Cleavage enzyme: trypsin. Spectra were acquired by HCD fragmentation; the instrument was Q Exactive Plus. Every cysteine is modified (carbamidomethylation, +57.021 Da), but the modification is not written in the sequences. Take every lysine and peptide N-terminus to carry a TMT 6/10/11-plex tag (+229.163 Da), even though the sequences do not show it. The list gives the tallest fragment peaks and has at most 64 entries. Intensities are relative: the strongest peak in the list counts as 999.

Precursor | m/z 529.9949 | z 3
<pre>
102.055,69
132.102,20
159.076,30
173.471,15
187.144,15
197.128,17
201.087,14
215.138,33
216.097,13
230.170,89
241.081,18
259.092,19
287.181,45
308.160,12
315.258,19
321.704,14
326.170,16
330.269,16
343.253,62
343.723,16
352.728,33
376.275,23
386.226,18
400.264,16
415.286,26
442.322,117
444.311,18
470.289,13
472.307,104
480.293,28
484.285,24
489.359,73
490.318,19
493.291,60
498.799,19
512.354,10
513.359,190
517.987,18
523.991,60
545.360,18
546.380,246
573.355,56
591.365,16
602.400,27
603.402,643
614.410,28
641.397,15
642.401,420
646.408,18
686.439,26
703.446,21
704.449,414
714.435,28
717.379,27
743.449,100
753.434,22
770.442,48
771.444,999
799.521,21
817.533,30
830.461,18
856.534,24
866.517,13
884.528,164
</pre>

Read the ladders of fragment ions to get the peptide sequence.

Converting the precursor at m/z 529.9949 (3+) to neutral mass gives 1586.963 Da.

y series, read from the C-terminus, starting from water plus a proton (19.018):
y1 132.102: +113.084 = L/I
y2 489.359: +357.257 = K(+229.16)
y3 546.380: +57.021 = G
y4 603.402: +57.022 = G
y5 704.449: +101.047 = T
y6 817.533: +113.084 = L/I
The whole peptide (MH+) lies 770.44 above the last y ion, matching a stretch that the mass alone does not identify

The b ladder begins at 1.007 (a proton) and is read from the N-terminus:
b1 343.253: +342.246 = L/I with the terminal +229.16
b2 442.322: +99.069 = V
b3 513.359: +71.037 = A
b4 642.401: +129.042 = E
b5 771.444: +129.043 = E
b6 884.528: +113.084 = L/I

Assigned peptide IVAEELTGGKL, theoretical mass 1586.965 Da. Telling L from I takes more than these masses.

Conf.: 99%
Peaks accounted for:
- 102.055: imm(E)
- 132.102: y1
- 159.076: int(TG)
- 187.144: int(LT-CO)
- 197.128: int(LT-H2O)
- 201.087: int(AE)
- 215.138: int(LT)
- 216.097: int(TGG)
- 230.170: cleaved tag
- 241.081: int(EE-H2O)
- 259.092: int(EE)
- 315.258: a1
- 343.253: b1
- 343.723: y5-H2O^2
- 352.728: y5^2
- 400.264: y6-H2O^2
- 415.286: int(GK)
- 442.322: b2
- 472.307: int(GGK)
- 489.359: y2
- 513.359: b3
- 523.991: precursor-H2O^3
- 546.380: y3
- 573.355: int(TGGK)
- 603.402: y4
- 614.410: a4
- 642.401: b4
- 686.439: y5-H2O
- 704.449: y5
- 743.449: a5
- 753.434: b5-H2O
- 771.444: b5
- 799.521: y6-H2O
- 817.533: y6
- 856.534: a6
- 866.517: b6-H2O
- 884.528: b6